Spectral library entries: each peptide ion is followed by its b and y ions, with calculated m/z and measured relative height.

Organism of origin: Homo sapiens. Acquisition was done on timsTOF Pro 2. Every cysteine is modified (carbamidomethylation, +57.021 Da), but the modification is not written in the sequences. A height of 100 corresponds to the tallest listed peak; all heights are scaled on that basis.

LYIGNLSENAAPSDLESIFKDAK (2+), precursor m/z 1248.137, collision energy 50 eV
277.155 100 b2
808.456 38 y7
1050.583 81 y9
1252.642 38 y11
1349.695 88 y12
1445.691 42 b14

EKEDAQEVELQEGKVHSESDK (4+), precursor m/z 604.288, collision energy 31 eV
351.656 29 y6++
493.749 100 y9++
565.246 12 y5
573.251 26 b5
622.299 87 y11++
678.841 47 y12++
701.310 45 b6
702.305 24 y6
743.363 50 y13++
792.897 61 y14++
801.374 23 y7
830.353 13 b7
857.418 86 y15++
1058.464 27 b9
1115.533 22 y10

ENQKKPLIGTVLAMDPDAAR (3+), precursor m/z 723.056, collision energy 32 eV
317.193 39 y3
372.151 9 b3
388.174 9 y7++
432.220 17 y4
476.285 32 b8++
504.795 8 b9++
529.273 100 y5
555.319 31 b10++
604.854 35 b11++
628.341 15 b5
644.300 63 y6
661.396 32 b12++
696.914 11 b13++
762.434 27 b14++
775.340 76 y7
819.948 31 b15++
834.461 38 y16++
838.478 23 b7
846.377 45 y8
898.509 60 y17++
951.562 15 b8
959.461 41 y9
961.506 46 b18++
962.538 41 y18++
1008.584 42 b9
1058.530 17 y10
1109.631 35 b10
1159.578 27 y11
1208.700 17 b11
1216.599 8 y12
1638.888 32 b15

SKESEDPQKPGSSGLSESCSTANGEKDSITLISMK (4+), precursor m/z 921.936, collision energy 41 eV
345.177 35 b3
365.185 21 y3
563.772 29 b10++
676.278 100 b6
764.368 34 b15++
847.935 54 y16++
892.517 25 y8
927.950 22 y17++
971.466 11 y18++
995.937 48 b19++
1007.544 24 y9
1029.485 26 b9
1089.976 30 b21++
1135.639 9 y10
1211.027 32 b24++
1328.626 18 y26++
1440.625 21 b28++

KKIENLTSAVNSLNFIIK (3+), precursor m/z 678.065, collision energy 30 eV
370.281 46 b3
373.281 12 y3
417.758 85 y7++
474.779 60 y8++
493.287 73 b9++
520.349 49 y4
524.313 59 y9++
542.822 47 b10++
599.843 40 b11++
634.392 88 y5
643.359 29 b12++
699.901 55 b13++
726.451 82 b6
747.476 100 y6
827.499 27 b7
830.457 25 b15++
834.508 79 y7
886.999 46 b16++
914.531 45 b8
948.551 47 y8
985.568 62 b9
1047.620 37 y9
1084.636 33 b10
1198.679 11 b11
1205.689 28 y11
1285.711 57 b12

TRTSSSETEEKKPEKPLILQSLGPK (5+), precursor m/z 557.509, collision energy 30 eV
258.156 52 b2
414.271 44 y4
501.303 37 y5
533.268 30 b5
597.384 14 y11++
620.300 27 b6
629.362 42 y6
742.446 67 y7
749.342 46 b7
855.530 33 y8
859.931 100 b15++
1065.667 54 y10
1236.570 51 b11

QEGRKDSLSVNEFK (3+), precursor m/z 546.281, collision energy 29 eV
294.181 42 y2
362.187 35 y6++
401.196 28 b7++
457.738 19 b8++
462.245 66 y8++
471.231 11 b4
501.254 100 b9++
537.267 59 y4
550.788 57 b10++
599.326 43 b5
607.810 45 b11++
636.335 58 y5
661.857 11 y11++
672.331 68 b12++
690.367 48 y12++
714.353 36 b6
723.367 68 y6
754.889 89 y13++
836.451 45 y7
923.483 25 y8

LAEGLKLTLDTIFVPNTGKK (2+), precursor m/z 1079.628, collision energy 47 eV
433.277 45 y4
484.277 47 b5
547.320 26 y5
644.373 100 y6
725.456 22 b7
1054.614 37 b10
1104.641 22 y10
1268.746 45 b12
1332.752 21 y12
1433.800 29 y13
1514.883 39 b14

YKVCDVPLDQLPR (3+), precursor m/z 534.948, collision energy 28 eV
272.172 91 y2
383.184 43 b6++
385.256 9 y3
391.234 22 b3
419.743 99 y7++
431.710 47 b7++
488.252 12 b8++
513.314 100 y4
551.265 9 b4
609.795 38 b10++
628.341 41 y5
666.292 37 b5
741.425 9 y6
765.360 21 b6
838.478 74 y7

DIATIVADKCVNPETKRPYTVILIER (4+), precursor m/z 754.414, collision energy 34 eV
229.118 27 b2
300.155 97 b3
304.162 16 y2
401.203 52 b4
417.246 15 y3
464.261 28 b9++
514.287 32 b5
530.330 38 y4
552.327 47 y9++
613.356 10 b6
630.377 15 y10++
643.414 6 y5
694.425 43 y11++
744.948 45 y12++
843.530 38 y7
857.996 100 y14++
915.018 28 y15++
964.552 29 y16++
1005.028 26 b18++
1044.567 34 y17++
1103.646 16 y9
1108.615 13 y18++
1166.128 14 y19++
1186.614 29 b11
1186.618 6 b21++
1201.647 24 y20++
1243.160 29 b22++
1300.657 28 b12
1307.723 8 y22++